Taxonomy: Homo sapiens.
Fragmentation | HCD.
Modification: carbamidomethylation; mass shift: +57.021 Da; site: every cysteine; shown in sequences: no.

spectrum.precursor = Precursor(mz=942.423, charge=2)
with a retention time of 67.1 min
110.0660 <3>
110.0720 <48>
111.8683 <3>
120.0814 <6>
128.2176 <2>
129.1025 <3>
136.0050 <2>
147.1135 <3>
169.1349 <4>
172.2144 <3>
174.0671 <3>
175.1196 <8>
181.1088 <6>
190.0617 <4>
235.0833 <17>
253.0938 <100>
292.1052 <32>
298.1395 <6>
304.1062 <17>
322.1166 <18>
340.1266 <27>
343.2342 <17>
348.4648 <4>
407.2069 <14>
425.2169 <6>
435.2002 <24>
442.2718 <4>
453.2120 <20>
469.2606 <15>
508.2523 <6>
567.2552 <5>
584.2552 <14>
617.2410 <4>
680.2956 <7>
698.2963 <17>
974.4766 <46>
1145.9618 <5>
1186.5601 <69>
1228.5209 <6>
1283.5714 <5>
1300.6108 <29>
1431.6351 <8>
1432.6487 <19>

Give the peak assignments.
110.0720 is immonium H, 120.0814 is immonium F, 175.1196 is y1, 235.0833 is b2-H2O, 253.0938 is b2, 322.1166 is b3-H2O, 340.1266 is b3, 425.2169 is a4, 435.2002 is b4-H2O, 453.2120 is b4, 469.2606 is y3, 584.2552 is b5, 698.2963 is b6, 974.4766 is y7, 1186.5601 is y9, 1283.5714 is y10-NH3, 1300.6108 is y10, 1431.6351 is y11

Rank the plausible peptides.
HDSIMNPDYNVEFFR
Probability: 99%